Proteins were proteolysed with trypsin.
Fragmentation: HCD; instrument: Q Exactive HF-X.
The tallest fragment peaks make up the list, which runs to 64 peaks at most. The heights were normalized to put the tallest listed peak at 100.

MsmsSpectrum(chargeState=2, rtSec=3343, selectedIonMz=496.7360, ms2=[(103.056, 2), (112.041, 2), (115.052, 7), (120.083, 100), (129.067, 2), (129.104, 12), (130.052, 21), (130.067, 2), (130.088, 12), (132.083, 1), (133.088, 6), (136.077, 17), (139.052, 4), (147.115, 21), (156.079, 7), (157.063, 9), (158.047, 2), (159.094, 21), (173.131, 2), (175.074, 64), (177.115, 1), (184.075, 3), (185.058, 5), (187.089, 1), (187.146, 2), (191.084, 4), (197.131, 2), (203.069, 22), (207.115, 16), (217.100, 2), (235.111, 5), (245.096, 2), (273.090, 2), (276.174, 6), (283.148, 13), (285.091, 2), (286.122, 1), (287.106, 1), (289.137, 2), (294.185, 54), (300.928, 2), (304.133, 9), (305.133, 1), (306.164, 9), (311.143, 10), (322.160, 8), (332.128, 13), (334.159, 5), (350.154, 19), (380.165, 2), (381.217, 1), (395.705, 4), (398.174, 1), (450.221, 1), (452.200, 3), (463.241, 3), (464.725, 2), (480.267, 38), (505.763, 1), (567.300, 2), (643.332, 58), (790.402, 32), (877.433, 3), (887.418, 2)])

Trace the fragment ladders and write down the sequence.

At charge 2+, a precursor m/z of 496.7360 gives a neutral mass of 991.457 Da.

Stepping through the y ions from the C-terminus, beginning from water plus a proton (19.018):
y1 147.115: +128.097 = K
y2 294.185: +147.070 = F
y3 480.267: +186.082 = W
y4 643.332: +163.065 = Y
y5 790.402: +147.070 = F
y6 877.433: +87.031 = S
How far from the last y ion to MH+? 115.03 = D

The matched peptide is DSFYWFK, calculated mass 991.444 Da.

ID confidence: 0.99
Ion assignments: 147.115 -> y1+, 294.185 -> y2+, 480.267 -> y3+, 643.332 -> y4+, 790.402 -> y5+, 395.705 -> y5++, 877.433 -> y6+, 203.069 -> b2+, 129.104 -> y1-H2O+, 130.088 -> y1-NH3+, 276.174 -> y2-H2O+, 463.241 -> y3-NH3+, 185.058 -> b2-H2O+, 332.128 -> b3-H2O+, 175.074 -> a2+, 207.115 -> int. SF-CO, 217.100 -> int. SF-H2O, 235.111 -> int. SF, 283.148 -> int. FY-CO, 306.164 -> int. WF-CO, 311.143 -> int. FY, 322.160 -> int. YW-CO, 334.159 -> int. WF, 350.154 -> int. YW, 380.165 -> int. SFY-H2O, 398.174 -> int. SFY, 120.083 -> immonium F, 136.077 -> immonium Y, 159.094 -> immonium W